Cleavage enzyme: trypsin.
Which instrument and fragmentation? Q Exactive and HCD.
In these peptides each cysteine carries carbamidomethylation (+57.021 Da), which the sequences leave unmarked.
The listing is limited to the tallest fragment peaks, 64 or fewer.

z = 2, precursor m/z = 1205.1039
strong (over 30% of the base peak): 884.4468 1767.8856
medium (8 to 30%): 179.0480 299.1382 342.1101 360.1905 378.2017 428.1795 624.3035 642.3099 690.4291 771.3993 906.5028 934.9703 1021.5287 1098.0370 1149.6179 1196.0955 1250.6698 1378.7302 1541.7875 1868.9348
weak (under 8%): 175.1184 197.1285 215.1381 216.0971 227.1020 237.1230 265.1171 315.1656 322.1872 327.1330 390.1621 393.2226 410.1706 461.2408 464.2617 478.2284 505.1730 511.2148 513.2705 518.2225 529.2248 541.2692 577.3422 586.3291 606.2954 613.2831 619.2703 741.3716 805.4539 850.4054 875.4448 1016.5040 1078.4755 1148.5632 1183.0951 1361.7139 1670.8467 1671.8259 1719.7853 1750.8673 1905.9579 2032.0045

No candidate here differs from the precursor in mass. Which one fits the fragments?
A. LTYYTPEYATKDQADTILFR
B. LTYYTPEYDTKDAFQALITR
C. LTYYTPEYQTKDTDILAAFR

The answer is C, LTYYTPEYQTKDTDILAAFR.

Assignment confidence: 0.99
Assigned peaks: y1 (175.1184) | b2-H2O (197.1285) | b2 (215.1381) | int(PE) (227.1020) | int(TY-CO) (237.1230) | int(TY) (265.1171) | int(YY-CO) (299.1382) | y2 (322.1872) | int(YY) (327.1330) | b3-H2O (360.1905) | b3 (378.2017) | int(PEY) (390.1621) | y3 (393.2226) | int(TYY-H2O) (410.1706) | int(TYY) (428.1795) | y4 (464.2617) | a4 (513.2705) | int(PEYQ) (518.2225) | int(TYYT) (529.2248) | b4 (541.2692) | y5 (577.3422) | int(PEYQT) (619.2703) | b5-H2O (624.3035) | b5 (642.3099) | y6 (690.4291) | y13++ (771.3993) | y7 (805.4539) | b7-H2O (850.4054) | y15-H2O++ (875.4448) | y15++ (884.4468) | y8 (906.5028) | y16++ (934.9703) | y17++ (1016.5040) | y9 (1021.5287) | y18++ (1098.0370) | y19++ (1148.5632) | y10 (1149.6179) | parent-H2O++ (1196.0955) | y11 (1250.6698) | y12-NH3 (1361.7139) | y12 (1378.7302) | y13 (1541.7875) | y14 (1670.8467) | b14 (1719.7853) | y15-NH3 (1750.8673) | y15 (1767.8856) | y16 (1868.9348) | y17 (2032.0045)